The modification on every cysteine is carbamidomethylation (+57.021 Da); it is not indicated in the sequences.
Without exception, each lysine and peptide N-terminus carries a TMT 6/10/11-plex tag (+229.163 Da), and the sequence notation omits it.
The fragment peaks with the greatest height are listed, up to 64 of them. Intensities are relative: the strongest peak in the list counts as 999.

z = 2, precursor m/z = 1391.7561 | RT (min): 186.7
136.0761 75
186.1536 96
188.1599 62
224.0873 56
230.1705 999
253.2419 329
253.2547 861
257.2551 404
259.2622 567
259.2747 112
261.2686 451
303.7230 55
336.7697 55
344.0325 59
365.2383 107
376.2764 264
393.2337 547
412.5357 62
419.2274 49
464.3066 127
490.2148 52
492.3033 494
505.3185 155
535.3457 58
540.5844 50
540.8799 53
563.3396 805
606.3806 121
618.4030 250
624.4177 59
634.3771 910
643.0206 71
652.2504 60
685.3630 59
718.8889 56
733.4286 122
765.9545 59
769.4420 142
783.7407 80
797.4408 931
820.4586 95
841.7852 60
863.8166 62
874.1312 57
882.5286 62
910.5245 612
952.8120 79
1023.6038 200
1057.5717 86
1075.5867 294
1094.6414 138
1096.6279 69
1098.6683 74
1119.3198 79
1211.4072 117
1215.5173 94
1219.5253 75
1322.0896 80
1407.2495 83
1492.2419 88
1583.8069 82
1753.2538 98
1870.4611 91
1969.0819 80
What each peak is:
ion	m/z
immonium Y	136.0761
intact tag	230.1705
a1	365.2383
y1	376.2764
b1	393.2337
int AAYL	419.2274
a2	464.3066
b2	492.3033
y2	505.3185
a3	535.3457
b3	563.3396
a4	606.3806
y3	618.4030
b4	634.3771
y4	733.4286
a5	769.4420
b5	797.4408
y5	820.4586
a6	882.5286
b6	910.5245
b7	1023.6038
y8-H2O	1057.5717
y8	1075.5867
b8	1094.6414
Sequence: YVAAYLLASLGGNANPSASDLEK 99%
Elemental formula: C119[13C]8H202N28[15N]2O39
Calculated monoisotopic mass: 2781.4955 Da
Intensity explained: 60%
Backbone bonds with an ion: 14 of 22
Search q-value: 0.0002
Measured neutral mass: 2781.498 Da
Order not fixed by the main ion series: S9-N15, P16-A18

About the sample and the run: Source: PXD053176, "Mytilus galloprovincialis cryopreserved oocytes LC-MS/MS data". Sampled organism(s): Mytilus galloprovincialis. Sample details: material: oocytes; multiplexed conditions: seawater control, DMSO 1.5 M, ethylene glycol 1.5 M, each cryoprotectant with flash freezing or monitored slow freezing; fraction: 7. Cleaved with trypsin. The experiment used LTQ Orbitrap Elite as its mass spectrometer.